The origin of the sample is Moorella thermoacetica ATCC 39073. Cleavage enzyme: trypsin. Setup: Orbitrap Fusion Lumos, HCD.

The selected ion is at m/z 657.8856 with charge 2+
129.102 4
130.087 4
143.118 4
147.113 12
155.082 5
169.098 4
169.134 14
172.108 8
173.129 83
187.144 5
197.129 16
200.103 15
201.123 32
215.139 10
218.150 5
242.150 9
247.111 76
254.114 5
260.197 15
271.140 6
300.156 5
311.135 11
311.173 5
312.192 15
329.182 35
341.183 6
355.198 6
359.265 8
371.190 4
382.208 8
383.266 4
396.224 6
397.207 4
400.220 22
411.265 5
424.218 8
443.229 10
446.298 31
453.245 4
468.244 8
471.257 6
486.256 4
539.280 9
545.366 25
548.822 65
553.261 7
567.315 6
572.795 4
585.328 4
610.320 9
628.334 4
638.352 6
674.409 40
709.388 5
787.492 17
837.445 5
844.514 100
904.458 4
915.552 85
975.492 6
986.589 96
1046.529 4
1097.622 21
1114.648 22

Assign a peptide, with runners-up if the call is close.
SLQAAGLEVSVIK (prob. 0.99)

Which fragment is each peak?
129.102 is y1-H2O+ | 130.087 is y1-NH3+ | 147.113 is y1+ | 172.108 is QA-CO internal | 173.129 is a2+ | 200.103 is QA internal | 201.123 is b2+ | 242.150 is LQ internal | 260.197 is y2+ | 271.140 is QAA internal | 300.156 is GLE internal | 311.173 is b3-H2O+ | 329.182 is b3+ | 359.265 is y3+ | 371.190 is AGLE internal | 382.208 is b4-H2O+ | 400.220 is b4+ | 446.298 is y4+ | 453.245 is b5-H2O+ | 471.257 is b5+ | 545.366 is y5+ | 548.822 is y11-H2O++ | 674.409 is y6+ | 787.492 is y7+ | 844.514 is y8+ | 915.552 is y9+ | 986.589 is y10+ | 1097.622 is y11-NH3+ | 1114.648 is y11+